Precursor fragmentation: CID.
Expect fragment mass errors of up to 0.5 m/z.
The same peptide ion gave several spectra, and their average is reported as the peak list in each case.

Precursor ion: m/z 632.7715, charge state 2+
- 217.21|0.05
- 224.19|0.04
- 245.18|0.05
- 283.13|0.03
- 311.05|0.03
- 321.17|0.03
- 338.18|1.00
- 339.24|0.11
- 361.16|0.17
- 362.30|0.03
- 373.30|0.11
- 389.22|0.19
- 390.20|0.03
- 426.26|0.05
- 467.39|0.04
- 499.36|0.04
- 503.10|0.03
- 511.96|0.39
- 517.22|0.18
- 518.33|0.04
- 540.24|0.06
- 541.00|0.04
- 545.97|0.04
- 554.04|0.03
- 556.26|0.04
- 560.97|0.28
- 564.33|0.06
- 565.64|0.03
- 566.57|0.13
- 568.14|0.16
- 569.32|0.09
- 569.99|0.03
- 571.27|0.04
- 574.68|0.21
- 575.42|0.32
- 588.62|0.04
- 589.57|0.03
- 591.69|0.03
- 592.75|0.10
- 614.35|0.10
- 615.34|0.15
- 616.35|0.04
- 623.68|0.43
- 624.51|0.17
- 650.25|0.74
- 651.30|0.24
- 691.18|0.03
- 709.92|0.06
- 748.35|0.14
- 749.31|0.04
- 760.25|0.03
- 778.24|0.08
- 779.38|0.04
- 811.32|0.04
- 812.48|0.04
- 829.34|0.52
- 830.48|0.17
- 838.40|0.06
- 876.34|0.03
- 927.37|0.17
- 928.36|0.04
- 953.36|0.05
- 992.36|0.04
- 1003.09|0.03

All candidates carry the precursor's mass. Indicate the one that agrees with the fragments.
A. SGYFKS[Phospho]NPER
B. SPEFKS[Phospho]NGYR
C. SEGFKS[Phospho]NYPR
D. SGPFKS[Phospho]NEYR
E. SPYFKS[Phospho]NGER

D fits best. Per candidate, the matched b and y ions number 3 for A, 5 for B, 4 for C, 11 for D and 6 for E.

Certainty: 99%
Peak labels:
m/z 338.18: y2
m/z 650.25: y5-H3PO4
m/z 829.34: b8-H3PO4
m/z 623.68: precursor-H2O++
m/z 511.96: y8-H3PO4++
m/z 560.97: y8++
m/z 651.30: y5-H3PO4 isotope
m/z 389.22: b4
m/z 517.22: b5
m/z 927.37: b8
m/z 361.16: a4
m/z 830.48: b8-H3PO4 isotope
m/z 748.35: y5
m/z 540.24: y9-H3PO4++
m/z 564.33: y4-NH3
m/z 518.33: b5 isotope
m/z 499.36: b5-H2O
m/z 749.31: y5 isotope
m/z 992.36: b9-H3PO4
m/z 224.19: b3-H2O
m/z 928.36: b8 isotope
m/z 321.17: y2-NH3
m/z 390.20: b4 isotope
m/z 876.34: y6